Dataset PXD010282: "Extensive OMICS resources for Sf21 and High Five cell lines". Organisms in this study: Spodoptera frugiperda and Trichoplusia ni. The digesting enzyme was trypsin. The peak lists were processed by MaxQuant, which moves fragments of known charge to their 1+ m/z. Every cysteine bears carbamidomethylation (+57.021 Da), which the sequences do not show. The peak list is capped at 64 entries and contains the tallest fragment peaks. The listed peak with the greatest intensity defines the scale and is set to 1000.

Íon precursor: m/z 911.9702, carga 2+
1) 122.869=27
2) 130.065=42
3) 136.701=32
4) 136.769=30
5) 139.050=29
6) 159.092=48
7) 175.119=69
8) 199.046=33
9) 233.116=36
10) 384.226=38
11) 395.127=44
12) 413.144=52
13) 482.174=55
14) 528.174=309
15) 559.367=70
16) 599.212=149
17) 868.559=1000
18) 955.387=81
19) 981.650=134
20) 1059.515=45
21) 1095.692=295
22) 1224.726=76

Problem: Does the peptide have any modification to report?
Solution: Yes, the following: cyclisation to pyroglutamate on the N-terminus.

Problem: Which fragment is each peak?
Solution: 175.12 -> y1 +R; 559.37 -> y5; 868.56 -> y8 +PVL; 981.65 -> y9 +L; 1095.69 -> y10 +N; 1224.73 -> y11 +E; 413.14 -> b3 +[-17.0265]-QDW; 528.17 -> b4 +D; 599.21 -> b5 +A; 955.39 -> b8 +ENL; 159.09 -> imm(W)

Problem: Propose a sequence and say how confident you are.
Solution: [-17.0265]-QDWDAENLPVLASLLR
Probability correct: 0.99
Runners-up: none close

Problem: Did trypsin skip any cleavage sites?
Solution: Count: 0.

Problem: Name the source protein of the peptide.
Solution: Aminopeptidase (LOC113497103, A0A7E5VVH8, Trichoplusia ni), residues 712 to 727.